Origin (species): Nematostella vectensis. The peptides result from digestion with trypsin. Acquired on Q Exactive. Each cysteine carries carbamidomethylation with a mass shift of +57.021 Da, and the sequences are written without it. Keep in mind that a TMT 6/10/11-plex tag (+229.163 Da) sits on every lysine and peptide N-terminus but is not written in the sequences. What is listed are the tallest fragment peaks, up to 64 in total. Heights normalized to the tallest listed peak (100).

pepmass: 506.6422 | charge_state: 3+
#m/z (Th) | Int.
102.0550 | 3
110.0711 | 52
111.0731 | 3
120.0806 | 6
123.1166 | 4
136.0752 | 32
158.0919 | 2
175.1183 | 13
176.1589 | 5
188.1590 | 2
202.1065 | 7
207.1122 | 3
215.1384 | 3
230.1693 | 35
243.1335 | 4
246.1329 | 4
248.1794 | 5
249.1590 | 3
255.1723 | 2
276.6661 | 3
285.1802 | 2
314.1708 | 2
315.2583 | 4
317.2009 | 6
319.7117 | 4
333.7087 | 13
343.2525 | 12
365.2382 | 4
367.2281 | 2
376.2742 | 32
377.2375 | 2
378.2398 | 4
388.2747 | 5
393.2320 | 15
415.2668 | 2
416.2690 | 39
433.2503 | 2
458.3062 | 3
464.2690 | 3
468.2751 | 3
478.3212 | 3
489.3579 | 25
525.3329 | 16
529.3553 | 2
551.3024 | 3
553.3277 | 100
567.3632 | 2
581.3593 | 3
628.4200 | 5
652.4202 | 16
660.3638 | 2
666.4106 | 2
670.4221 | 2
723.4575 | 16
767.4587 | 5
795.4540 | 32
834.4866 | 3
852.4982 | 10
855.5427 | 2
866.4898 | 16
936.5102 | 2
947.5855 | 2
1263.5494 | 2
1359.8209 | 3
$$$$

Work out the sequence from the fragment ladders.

Precursor record: m/z 506.6422 | charge 3+ | neutral mass 1516.905 Da.

y series, C-terminal end first, starting from the mass of water plus a proton (19.018):
y1 376.2742: +357.2564 = K(+229.16)
y2 489.3579: +113.0837 = L/I
y3 652.4202: +163.0623 = Y
y4 723.4575: +71.0373 = A
y5 852.4982: +129.0407 = E
MH+ minus the last y ion: 665.41 = a stretch that the mass alone does not identify

b-ion series, N-terminus onward, starting at 1.007 (a proton):
b1 317.2009: +316.1936 = S with the terminal +229.16
b2 416.2690: +99.0681 = V
b3 553.3277: +137.0587 = H
b4 666.4106: +113.0829 = L/I
b5 795.4540: +129.0434 = E
b6 866.4898: +71.0358 = A
Remainder from the last b ion to MH+ minus water: 633.41 = a stretch that the mass alone does not identify

Record: peptide SVHLEAYLK, matched; mass 1516.902 Da, calculated. Telling L from I takes more than these masses.

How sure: high
Ions assigned: immonium E = 102.0550 | immonium H = 110.0711 | immonium H isotope = 111.0731 | immonium Y = 136.0752 | internal LE-CO = 215.1384 | cleaved tag = 230.1693 | internal LE = 243.1335 | internal LEA = 314.1708 | b1 = 317.2009 | b4^2 = 333.7087 | y1 = 376.2742 | a2 = 388.2747 | b2 = 416.2690 | y2 = 489.3579 | a3 = 525.3329 | b3 = 553.3277 | y3 = 652.4202 | b4 = 666.4106 | y4 = 723.4575 | a5 = 767.4587 | b5 = 795.4540 | y5-H2O = 834.4866 | y5 = 852.4982 | b6 = 866.4898